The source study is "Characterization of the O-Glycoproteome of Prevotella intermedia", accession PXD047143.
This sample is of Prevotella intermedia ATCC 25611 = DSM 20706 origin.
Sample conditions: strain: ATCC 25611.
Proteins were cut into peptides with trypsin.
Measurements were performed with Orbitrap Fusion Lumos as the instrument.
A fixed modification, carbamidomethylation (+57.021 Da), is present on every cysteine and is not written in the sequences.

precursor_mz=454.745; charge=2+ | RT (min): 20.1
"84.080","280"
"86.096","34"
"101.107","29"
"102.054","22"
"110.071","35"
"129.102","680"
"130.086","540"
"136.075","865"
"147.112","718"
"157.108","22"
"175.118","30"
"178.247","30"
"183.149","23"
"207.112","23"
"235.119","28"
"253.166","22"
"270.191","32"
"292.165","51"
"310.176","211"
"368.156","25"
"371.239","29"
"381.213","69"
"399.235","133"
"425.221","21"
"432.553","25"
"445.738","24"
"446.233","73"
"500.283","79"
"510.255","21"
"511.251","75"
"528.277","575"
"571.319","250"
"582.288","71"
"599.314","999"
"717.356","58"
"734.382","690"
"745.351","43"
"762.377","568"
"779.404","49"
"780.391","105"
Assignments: 147.112 = y1+, 310.176 = y2+, 381.213 = y3+, 510.255 = y4+, 270.191 = b2+, 399.235 = b3+, 528.277 = b4+, 599.314 = b5+, 762.377 = b6+, 129.102 = y1-H2O+, 130.086 = y1-NH3+, 292.165 = y2-H2O+, 253.166 = b2-NH3+, 511.251 = b4-NH3+, 582.288 = b5-NH3+, 745.351 = b6-NH3+, 371.239 = a3+, 500.283 = a4+, 571.319 = a5+, 734.382 = a6+, 445.738 = precursor-H2O++, 446.233 = precursor-NH3++, 84.080 = imm. K-NH3, 86.096 = imm. L/I, 101.107 = imm. K, 102.054 = imm. E, 136.075 = imm. Y
Hits:
1. RLEEAYK: 0.99
Chemical formula: C40H65N11O13
Monoisotopic mass: 907.4763 Da
Intensity explained: 94%
Cleavages seen: 5 of 6
Observed mass: 907.475 Da